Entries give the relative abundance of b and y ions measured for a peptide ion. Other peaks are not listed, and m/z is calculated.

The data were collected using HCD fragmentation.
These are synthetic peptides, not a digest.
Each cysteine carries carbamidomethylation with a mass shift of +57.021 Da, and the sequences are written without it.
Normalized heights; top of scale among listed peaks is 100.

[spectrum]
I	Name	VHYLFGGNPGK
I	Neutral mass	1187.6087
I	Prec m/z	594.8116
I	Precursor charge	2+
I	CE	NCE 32
147.113 (5) = y1
204.134 (5) = y2
237.135 (100) = b2
301.187 (47) = y3
400.198 (47) = b3
415.230 (5) = y4
472.251 (4) = y5
513.282 (7) = b4
529.273 (17) = y6
545.277 (38) = y10++
660.350 (4) = b5
676.341 (29) = y7
717.372 (1) = b6
774.393 (2) = b7
789.425 (33) = y8
888.436 (7) = b8
952.489 (70) = y9

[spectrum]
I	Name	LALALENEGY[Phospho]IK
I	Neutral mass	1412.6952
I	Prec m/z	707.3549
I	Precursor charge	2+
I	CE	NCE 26
147.113 (9) = y1
185.128 (64) = b2
260.197 (16) = y2
298.213 (66) = b3
369.250 (59) = b4
482.334 (15) = b5
503.227 (8) = y3
523.234 (15) = y8++
558.752 (8) = y9++
560.248 (27) = y4
611.376 (8) = b6
615.294 (53) = y10++
650.813 (7) = y11++
689.291 (10) = y5
725.419 (2) = b7
803.333 (58) = y6
854.462 (3) = b8
911.483 (2) = b9
932.376 (66) = y7
1045.460 (100) = y8
1116.497 (85) = y9
1154.513 (7) = b10
1229.581 (30) = y10
1267.597 (3) = b11
1300.618 (6) = y11

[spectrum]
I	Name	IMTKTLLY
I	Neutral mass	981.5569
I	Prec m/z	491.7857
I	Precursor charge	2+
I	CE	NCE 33
182.081 (100) = y1
245.132 (22) = b2
295.165 (26) = y2
509.297 (7) = y4
575.322 (22) = b5
637.392 (10) = y5
688.406 (30) = b6
738.440 (56) = y6
801.490 (10) = b7
869.480 (23) = y7

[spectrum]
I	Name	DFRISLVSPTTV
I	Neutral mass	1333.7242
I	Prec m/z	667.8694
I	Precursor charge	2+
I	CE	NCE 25
118.086 (9) = y1
219.134 (39) = y2
263.103 (4) = b2
320.182 (3) = y3
417.234 (71) = y4
419.204 (14) = b3
459.756 (4) = b8++
504.266 (54) = y5
508.282 (10) = b9++
532.288 (6) = b4
558.806 (9) = b10++
603.335 (5) = y6
609.330 (14) = b11++
619.320 (9) = b5
716.419 (5) = y7
732.404 (14) = b6
831.472 (86) = b7
916.535 (5) = y9
918.504 (100) = b8
1072.636 (6) = y10
1116.605 (34) = b10
1217.652 (7) = b11

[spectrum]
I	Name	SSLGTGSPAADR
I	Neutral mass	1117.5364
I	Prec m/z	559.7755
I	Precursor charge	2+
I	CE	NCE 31
175.071 (14) = b2
175.119 (7) = y1
288.155 (5) = b3
345.177 (10) = b4
472.743 (10) = y10++
529.273 (52) = y5
616.305 (19) = y6
673.326 (66) = y7
774.374 (35) = y8
831.396 (100) = y9
944.480 (10) = y10

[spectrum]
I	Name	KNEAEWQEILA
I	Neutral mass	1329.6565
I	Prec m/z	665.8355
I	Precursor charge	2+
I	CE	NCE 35
203.139 (63) = y2
316.223 (2) = y3
372.188 (8) = b3
379.677 (15) = b6++
443.225 (11) = b4
443.706 (13) = b7++
508.228 (18) = b8++
572.267 (51) = b5
758.347 (33) = b6
886.405 (36) = b7
1015.448 (100) = b8
1128.532 (29) = b9

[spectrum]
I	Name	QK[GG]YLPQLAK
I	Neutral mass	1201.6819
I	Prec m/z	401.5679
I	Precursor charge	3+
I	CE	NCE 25
147.113 (9) = y1
186.106 (1) = b2++
218.150 (8) = y2
267.637 (1) = b3++
278.676 (46) = y5++
324.179 (2) = b4++
331.234 (21) = y3
371.204 (3) = b2
372.706 (2) = b5++
459.293 (13) = y4
534.267 (13) = b3
556.345 (100) = y5
647.351 (11) = b4
669.429 (3) = y6
832.493 (4) = y7
872.462 (1) = b6

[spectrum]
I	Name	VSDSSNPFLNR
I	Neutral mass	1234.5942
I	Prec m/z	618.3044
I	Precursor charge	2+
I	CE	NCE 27
175.119 (10) = y1
187.108 (21) = b2
289.162 (14) = y2
302.135 (8) = b3
323.687 (3) = y5++
380.709 (1) = y6++
389.167 (7) = b4
402.246 (10) = y3
476.199 (3) = b5
525.254 (2) = y9++
549.314 (6) = y4
568.770 (6) = y10++
590.242 (9) = b6
646.367 (100) = y5
760.410 (28) = y6
847.442 (23) = y7
934.474 (20) = y8
1049.501 (34) = y9
1136.533 (26) = y10

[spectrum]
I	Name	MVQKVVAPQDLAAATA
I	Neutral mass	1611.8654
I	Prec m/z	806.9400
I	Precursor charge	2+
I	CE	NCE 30
191.103 (38) = y2
231.116 (21) = b2
262.140 (7) = y3
359.175 (29) = b3
404.214 (5) = y5
487.270 (18) = b4
548.795 (100) = b10++
586.338 (49) = b5
605.337 (51) = b11++
640.855 (52) = b12++
676.374 (21) = b13++
685.407 (89) = b6
756.444 (90) = b7
762.416 (6) = b15++
857.436 (32) = y9
928.473 (9) = y10
981.555 (10) = b9
1096.582 (32) = b10
1209.666 (8) = b11
1280.703 (9) = b12
1351.740 (6) = b13

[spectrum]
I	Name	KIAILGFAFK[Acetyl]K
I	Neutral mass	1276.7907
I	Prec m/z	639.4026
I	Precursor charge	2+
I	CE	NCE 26
147.113 (11) = y1
242.186 (18) = b2
313.223 (8) = b3
317.218 (11) = y2
426.307 (19) = b4
426.753 (1) = y7++
464.287 (8) = y3
535.324 (10) = y4
539.392 (30) = b5
575.355 (1) = y10++
596.413 (4) = b6
682.392 (10) = y5
739.414 (69) = y6
743.481 (6) = b7
814.519 (5) = b8
852.498 (63) = y7
961.587 (9) = b9
965.582 (29) = y8
1036.619 (100) = y9
1131.693 (14) = b10
1149.703 (35) = y10